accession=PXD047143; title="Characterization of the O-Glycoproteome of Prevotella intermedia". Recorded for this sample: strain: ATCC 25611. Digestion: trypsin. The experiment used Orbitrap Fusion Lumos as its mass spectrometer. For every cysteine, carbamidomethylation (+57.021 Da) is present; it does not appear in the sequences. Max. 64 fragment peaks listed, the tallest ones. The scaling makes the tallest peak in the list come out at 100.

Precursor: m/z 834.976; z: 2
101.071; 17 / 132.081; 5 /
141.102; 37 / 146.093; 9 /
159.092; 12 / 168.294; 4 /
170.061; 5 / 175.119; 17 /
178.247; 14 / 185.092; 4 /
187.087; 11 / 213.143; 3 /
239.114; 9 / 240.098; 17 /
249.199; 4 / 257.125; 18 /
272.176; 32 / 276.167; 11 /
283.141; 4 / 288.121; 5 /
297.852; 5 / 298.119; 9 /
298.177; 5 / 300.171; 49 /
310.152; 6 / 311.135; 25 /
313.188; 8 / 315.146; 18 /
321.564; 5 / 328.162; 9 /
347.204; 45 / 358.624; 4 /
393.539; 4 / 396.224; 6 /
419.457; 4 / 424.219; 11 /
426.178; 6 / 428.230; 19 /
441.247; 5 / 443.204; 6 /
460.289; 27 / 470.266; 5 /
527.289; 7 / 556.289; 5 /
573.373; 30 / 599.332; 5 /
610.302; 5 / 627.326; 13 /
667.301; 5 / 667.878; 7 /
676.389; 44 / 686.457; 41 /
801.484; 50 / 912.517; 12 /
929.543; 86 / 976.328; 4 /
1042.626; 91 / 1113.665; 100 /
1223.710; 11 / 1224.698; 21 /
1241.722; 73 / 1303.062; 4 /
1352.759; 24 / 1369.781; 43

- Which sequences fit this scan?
  #1 LWQQALQDILIATR - confident

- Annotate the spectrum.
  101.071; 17 imm(Q) / 132.081; 5 unknown /
141.102; 37 unknown / 146.093; 9 unknown /
159.092; 12 imm(W) / 168.294; 4 unknown /
170.061; 5 unknown / 175.119; 17 y1 /
178.247; 14 unknown / 185.092; 4 unknown /
187.087; 11 unknown / 213.143; 3 unknown /
239.114; 9 unknown / 240.098; 17 unknown /
249.199; 4 unknown / 257.125; 18 internal QQ /
272.176; 32 a2 / 276.167; 11 y2 /
283.141; 4 unknown / 288.121; 5 unknown /
297.852; 5 unknown / 298.119; 9 unknown /
298.177; 5 unknown / 300.171; 49 b2 /
310.152; 6 unknown / 311.135; 25 unknown /
313.188; 8 internal QAL / 315.146; 18 internal WQ /
321.564; 5 unknown / 328.162; 9 internal QQA /
347.204; 45 y3 / 358.624; 4 unknown /
393.539; 4 unknown / 396.224; 6 unknown /
419.457; 4 unknown / 424.219; 11 unknown /
426.178; 6 unknown / 428.230; 19 b3 /
441.247; 5 internal QQAL / 443.204; 6 internal WQQ /
460.289; 27 y4 / 470.266; 5 unknown /
527.289; 7 unknown / 556.289; 5 b4 /
573.373; 30 y5 / 599.332; 5 a5 /
610.302; 5 b5-NH3 / 627.326; 13 b5 /
667.301; 5 unknown / 667.878; 7 unknown /
676.389; 44 y12-H2O++ / 686.457; 41 y6 /
801.484; 50 y7 / 912.517; 12 y8-NH3 /
929.543; 86 y8 / 976.328; 4 unknown /
1042.626; 91 y9 / 1113.665; 100 y10 /
1223.710; 11 y11-H2O / 1224.698; 21 y11-NH3 /
1241.722; 73 y11 / 1303.062; 4 unknown /
1352.759; 24 y12-NH3 / 1369.781; 43 y12

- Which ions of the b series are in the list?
  b2, b3, b4 and b5.

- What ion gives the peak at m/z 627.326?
  The peak at m/z 627.326 belongs to b5, i.e. the first 5 residues (LWQQA), charge 1+.